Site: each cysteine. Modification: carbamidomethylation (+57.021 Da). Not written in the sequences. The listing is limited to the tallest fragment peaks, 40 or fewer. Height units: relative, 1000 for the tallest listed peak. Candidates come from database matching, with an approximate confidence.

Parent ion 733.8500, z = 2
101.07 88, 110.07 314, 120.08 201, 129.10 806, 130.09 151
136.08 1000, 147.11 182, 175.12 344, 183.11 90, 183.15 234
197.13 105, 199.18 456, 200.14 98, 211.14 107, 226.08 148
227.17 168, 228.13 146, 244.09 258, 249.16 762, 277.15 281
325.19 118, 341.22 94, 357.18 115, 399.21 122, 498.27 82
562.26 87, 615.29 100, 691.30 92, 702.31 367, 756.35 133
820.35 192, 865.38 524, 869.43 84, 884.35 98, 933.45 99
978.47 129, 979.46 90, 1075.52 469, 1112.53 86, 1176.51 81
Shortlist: {"YLN[Deamidated]PLYSSESHR": "98%"}
Mods: deamidation on N3; Chemical formula: C65H95N17O22; Monoisotopic mass: 1465.6838 Da; Precursor mass error: +1.2 ppm; Bond coverage: 8 of 11; From protein: Phosphatidylinositol-3,5-bisphosphate 3-phosphatase MTMR6 (MTMR6, Q9Y217); Protein positions: 468-479; Species: Homo sapiens; Residues the ladder does not order: Y1-L2, S8-E9, S10-H11
Peak labels: 110.07 imm(H), 136.08 imm(Y), 175.12 y1, 183.15 int PL-CO, 211.14 int PL, 249.16 a2, 277.15 b2, 399.21 y3, 615.29 y5, 702.31 y6, 865.38 y7, 978.47 y8, 1075.52 y9

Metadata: Sampled organism(s): Homo sapiens. Recorded for this sample: material: primary fibroblasts; treatment: interleukin 1-beta; extract: cytoplasmic fraction; method: Q Exactive, data-dependent, label-free. The peptides result from digestion with trypsin. Fragmentation | HCD.